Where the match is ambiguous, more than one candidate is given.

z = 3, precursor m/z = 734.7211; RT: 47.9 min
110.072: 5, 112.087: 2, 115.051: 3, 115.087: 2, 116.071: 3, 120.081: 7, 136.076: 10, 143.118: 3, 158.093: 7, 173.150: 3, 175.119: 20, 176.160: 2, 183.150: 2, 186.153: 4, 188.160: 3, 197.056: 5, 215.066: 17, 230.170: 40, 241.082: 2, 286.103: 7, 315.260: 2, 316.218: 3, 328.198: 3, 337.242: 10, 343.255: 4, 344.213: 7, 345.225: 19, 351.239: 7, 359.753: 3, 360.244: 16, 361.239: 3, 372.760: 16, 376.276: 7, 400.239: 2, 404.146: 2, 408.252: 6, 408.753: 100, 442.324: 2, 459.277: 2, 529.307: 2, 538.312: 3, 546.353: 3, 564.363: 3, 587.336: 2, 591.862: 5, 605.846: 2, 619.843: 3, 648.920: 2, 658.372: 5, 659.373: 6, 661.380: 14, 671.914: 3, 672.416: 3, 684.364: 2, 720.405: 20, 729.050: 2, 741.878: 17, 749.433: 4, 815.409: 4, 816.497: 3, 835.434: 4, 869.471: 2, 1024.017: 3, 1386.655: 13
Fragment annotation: {"imm. R-NH3": 112.087, "imm. F": 120.081, "imm. Y": 136.076, "y1-NH3": 158.093, "y1": 175.119, "whole tag": 230.170, "a1": 316.218, "y3-NH3": 328.198, "b1": 344.213, "y3": 345.225, "b2++": 351.239, "b3-NH3++": 400.239, "b3++": 408.753, "b4++": 459.277, "b6-H2O++": 529.307, "b6++": 538.312, "b7++": 619.843, "b8++": 684.364, "y6": 720.405, "prec-NH3+++": 729.050, "b9++": 741.878, "b10++": 815.409, "b3": 816.497, "y7": 835.434, "y12": 1386.655}
Potential peptides: {"[TMT6plex]-NK[TMT6plex]DTGTYEDFVEGLR": "very strong, 99%"}
Modified residues: a TMT 6/10/11-plex tag on the N-terminus and a TMT 6/10/11-plex tag on K2; Molecular formula: C91[13C]8H154N22[15N]2O32; Calculated mass: 2201.1370 Da; Matched intensity: 62%; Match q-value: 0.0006; From protein: Myosin light chain 3 (Myl3, P09542); Measured neutral mass: 2201.141 Da; Order not shown by the fragments: G5-T6, V11-E12, G13-L14

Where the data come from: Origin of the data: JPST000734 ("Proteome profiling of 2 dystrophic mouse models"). The material is from Mus musculus. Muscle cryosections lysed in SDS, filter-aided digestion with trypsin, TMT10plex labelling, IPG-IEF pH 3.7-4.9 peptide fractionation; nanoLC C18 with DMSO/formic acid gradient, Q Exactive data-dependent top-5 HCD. The protein sample was treated with trypsin for digestion. Note that the data were acquired on Q Exactive with HCD fragmentation.